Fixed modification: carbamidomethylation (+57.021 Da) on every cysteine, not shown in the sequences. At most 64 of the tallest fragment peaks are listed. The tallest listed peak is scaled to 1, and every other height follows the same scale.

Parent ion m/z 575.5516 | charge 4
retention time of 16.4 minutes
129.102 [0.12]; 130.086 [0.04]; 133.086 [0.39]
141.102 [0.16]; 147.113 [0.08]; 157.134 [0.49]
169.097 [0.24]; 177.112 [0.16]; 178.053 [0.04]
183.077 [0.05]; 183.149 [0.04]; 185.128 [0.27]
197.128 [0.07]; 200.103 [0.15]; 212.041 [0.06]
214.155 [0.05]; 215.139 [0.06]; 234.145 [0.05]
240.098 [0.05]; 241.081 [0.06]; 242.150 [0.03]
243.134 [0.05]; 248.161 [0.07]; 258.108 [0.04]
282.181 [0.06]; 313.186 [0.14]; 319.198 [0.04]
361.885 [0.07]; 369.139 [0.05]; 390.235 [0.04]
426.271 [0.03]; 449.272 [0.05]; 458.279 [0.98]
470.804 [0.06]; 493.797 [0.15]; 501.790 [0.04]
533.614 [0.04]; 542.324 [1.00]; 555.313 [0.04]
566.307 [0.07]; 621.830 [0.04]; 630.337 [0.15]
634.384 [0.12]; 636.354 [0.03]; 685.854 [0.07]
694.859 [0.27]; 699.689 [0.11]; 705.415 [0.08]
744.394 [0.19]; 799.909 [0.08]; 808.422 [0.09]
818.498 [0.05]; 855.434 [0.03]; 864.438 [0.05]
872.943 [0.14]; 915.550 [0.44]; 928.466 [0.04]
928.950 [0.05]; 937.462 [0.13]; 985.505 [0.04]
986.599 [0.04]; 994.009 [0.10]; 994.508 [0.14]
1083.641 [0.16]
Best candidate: IAQLEEQVEQEAREKQAATK [0.99]
Monoisotopic mass: 2298.1816 Da | Share of listed intensity explained: 36% | Bond coverage: 14 of 19 | Protein's organism: Mus musculus | Residues the ladder does not order: I1-A2, A12-Q16
Marked peaks:
| m/z | ion |
|---|---|
| 147.113 | y1 +K |
| 248.161 | y2 +T |
| 319.198 | y3 +A |
| 390.235 | y4 +A |
| 501.790 | y9²⁺ |
| 566.307 | y10²⁺ +E |
| 630.337 | y11²⁺ +Q |
| 694.859 | y12²⁺ +E |
| 744.394 | y13²⁺ +V |
| 808.422 | y14²⁺ +Q |
| 872.943 | y15²⁺ +E |
| 937.462 | y16²⁺ +E |
| 994.009 | y17²⁺ +L |
| 185.128 | b2 +IA |
| 313.186 | b3 +Q |
| 426.271 | b4 +L |
| 555.313 | b5 +E |
| 129.102 | y1-H2O |
| 130.086 | y1-NH3 |
| 621.830 | y11-NH3²⁺ |
| 685.854 | y12-H2O²⁺ |
| 799.909 | y14-NH3²⁺ |
| 864.438 | y15-NH3²⁺ |
| 928.466 | y16-H2O²⁺ |
| 928.950 | y16-NH3²⁺ |
| 157.134 | a2 |
| 994.508 | y17²⁺ iso1 |

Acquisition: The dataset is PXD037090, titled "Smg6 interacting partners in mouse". Organism of origin: Mus musculus. The sample: material: testis lysate; treatment: immunoprecipitation with anti-SMG7. The proteins were cleaved with trypsin. Note that the data were acquired on LTQ Orbitrap Elite with HCD fragmentation.